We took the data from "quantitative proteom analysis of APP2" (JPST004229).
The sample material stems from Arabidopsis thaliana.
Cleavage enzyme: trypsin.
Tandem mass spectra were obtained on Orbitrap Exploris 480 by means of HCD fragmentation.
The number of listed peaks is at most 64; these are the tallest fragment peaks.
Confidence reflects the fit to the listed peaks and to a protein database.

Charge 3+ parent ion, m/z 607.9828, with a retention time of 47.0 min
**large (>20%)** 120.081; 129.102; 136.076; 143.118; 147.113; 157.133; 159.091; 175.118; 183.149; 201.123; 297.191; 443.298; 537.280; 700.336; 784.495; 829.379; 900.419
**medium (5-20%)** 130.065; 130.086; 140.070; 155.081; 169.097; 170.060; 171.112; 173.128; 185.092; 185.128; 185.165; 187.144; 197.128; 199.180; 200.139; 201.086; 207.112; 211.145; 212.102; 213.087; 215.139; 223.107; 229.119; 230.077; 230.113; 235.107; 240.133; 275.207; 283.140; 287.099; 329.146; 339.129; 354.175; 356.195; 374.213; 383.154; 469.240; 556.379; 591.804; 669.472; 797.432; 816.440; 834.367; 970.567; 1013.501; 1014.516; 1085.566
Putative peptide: QTGSLYSDWDLLPAKK - 0.99
Modified residues: none
Chemical formula: C83H128N20O26
Precursor mass error: -2.4 ppm
Matched intensity: 41%
Neutral mass: 1820.927 Da
Order not fixed by the main ion series: Q1-T2, G3-D8, P13-A14
Fragment matches:
147.113,y1
275.207,y2
443.298,y4
556.379,y5
669.472,y6
784.495,y7
970.567,y8
230.113,b2
129.102,y1-H2O
130.086,y1-NH3
212.102,b2-H2O
213.087,b2-NH3
469.240,b5-H2O
834.367,b8-H2O
297.191,internal-PAK
136.076,imm Y
159.091,imm W